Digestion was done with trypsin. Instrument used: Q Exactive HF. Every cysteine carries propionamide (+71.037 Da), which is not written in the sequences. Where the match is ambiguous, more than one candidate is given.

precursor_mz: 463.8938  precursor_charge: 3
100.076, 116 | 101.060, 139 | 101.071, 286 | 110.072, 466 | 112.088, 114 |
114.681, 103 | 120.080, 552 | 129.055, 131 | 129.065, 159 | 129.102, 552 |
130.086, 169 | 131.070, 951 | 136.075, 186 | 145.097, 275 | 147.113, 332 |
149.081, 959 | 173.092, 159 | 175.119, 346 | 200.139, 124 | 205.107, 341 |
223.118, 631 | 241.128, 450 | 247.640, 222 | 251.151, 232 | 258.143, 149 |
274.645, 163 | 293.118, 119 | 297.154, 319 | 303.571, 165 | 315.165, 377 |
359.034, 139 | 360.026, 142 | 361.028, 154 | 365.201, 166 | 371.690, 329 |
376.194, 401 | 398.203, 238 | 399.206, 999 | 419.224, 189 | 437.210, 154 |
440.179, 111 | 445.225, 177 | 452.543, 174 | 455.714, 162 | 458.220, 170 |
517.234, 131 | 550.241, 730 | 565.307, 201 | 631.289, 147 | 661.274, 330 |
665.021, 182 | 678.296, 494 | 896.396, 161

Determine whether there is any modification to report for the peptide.
No modification to report.

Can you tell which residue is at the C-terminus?
Arginine [R].

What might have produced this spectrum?
1. KDLHAFQCSNR (confidence 99%)

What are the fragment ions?
imm(Q) = 101.071, imm(H) = 110.072, imm(R-17) = 112.088, imm(F) = 120.080, y_1 = 175.119, b_4^2 = 247.640, b_5-17^2 = 274.645, y_3 = 376.194, internal-DLHA = 437.210, p-17^3 = 458.220, y_8^2 = 517.234, y_4 = 550.241, b_5 = 565.307, y_10^2 = 631.289, y_5-17 = 661.274, y_5 = 678.296, y_7 = 896.396

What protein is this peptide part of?
Phenazine biosynthesis-like domain-containing protein (PBLD, Q2HJF4), residues 248 to 258.